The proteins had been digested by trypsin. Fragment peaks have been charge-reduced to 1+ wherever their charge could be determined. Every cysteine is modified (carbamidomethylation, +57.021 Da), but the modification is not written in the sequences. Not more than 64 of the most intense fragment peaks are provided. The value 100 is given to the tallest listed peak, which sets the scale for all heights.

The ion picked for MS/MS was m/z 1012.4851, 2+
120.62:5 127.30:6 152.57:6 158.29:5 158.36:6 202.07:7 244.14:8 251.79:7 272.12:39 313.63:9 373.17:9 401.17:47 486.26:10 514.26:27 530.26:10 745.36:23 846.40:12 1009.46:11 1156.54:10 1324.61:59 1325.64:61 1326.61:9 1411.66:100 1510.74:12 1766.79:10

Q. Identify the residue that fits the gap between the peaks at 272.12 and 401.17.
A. The gap amounts to 129.05; the matching residue is glutamate (E) at residue mass 129.04.

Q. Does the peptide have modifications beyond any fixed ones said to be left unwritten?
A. No modifications to list.

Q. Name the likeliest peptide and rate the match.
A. DGVELVSPAFYTSQYGYK
Chance of being right: 0.99

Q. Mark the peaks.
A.
b_3 272.12
b_4 401.17
b_5 514.26
y_4 530.26
y_6 745.36
y_7 846.40
y_8 1009.46
y_9 1156.54
y_11 1324.61
y_12 1411.66
y_13 1510.74

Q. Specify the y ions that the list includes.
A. y4, y6, y7, y8, y9, y11, y12 and y13.

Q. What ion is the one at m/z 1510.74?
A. Ion: y_13. m/z: 1510.74. Corresponds to the last 13 residues (VSPAFYTSQYGYK), charge 1+.